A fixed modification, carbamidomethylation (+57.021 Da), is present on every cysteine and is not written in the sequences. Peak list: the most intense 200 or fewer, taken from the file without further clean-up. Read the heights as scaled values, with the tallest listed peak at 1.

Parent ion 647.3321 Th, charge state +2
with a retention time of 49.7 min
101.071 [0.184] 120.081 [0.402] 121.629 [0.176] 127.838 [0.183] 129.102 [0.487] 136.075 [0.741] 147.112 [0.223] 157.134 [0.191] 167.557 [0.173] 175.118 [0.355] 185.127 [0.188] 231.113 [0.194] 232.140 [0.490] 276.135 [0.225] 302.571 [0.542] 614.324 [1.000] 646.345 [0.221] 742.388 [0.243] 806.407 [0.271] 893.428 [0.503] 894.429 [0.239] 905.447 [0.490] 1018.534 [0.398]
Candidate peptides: {"QFLYQPGLDGR": 0.99}
PTMs: none
Chemical formula: C59H88N16O17
Error: -1.3 ppm
Intensity explained: 56%
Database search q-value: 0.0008
Source protein: Peptidase M28 domain-containing protein (ASPBRDRAFT_44760, A0A1L9UFV9)
Protein positions: 716-726
Organism: Aspergillus brasiliensis
Precursor neutral mass: 1292.650 Da
Order not shown by the fragments: Q1-F2, P6-D9
Assigned peaks: 614.32 = y6, 136.08 = imm(Y), 905.45 = y8, 232.14 = y2, 120.08 = imm(F), 1018.53 = y9, 175.12 = y1, 742.39 = y7, 276.14 = b2, 101.07 = a1

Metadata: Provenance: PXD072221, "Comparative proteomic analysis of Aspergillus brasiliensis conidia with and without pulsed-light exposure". The sample material stems from Aspergillus brasiliensis CBS 101740. Proteins were cut into peptides with trypsin. The instrument used was Q Exactive HF.